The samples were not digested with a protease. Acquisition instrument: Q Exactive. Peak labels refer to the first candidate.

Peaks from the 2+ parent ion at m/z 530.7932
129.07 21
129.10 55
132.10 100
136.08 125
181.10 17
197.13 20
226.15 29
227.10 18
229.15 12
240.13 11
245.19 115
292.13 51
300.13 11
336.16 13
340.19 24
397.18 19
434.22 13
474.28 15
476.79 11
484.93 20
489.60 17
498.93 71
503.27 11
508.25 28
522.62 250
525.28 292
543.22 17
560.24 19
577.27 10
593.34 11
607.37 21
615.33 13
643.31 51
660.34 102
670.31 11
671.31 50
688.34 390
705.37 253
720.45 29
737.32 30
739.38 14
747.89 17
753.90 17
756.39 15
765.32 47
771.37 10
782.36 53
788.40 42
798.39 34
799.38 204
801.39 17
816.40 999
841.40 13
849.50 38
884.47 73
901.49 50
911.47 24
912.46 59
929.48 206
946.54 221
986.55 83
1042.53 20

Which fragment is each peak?
y1 +L 132.10
y2 +I 245.19
b2 +KP 226.15
b5 +NGQ 525.28
b6 +Y 688.34
b7 +Q 816.40
b8 +I 929.48
b5-NH3 508.25
b6-NH3 671.31
b6-NH3++ 336.16
b7-H2O 798.39
b7-NH3 799.38
b8-H2O 911.47
b8-NH3 912.46
a6 660.34
a7 788.40
a8 901.49
internal QY 292.13
internal NGQ 300.13
internal PNGQY 560.24
Y immonium 136.08

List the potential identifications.
KPNGQYQIL (0.99)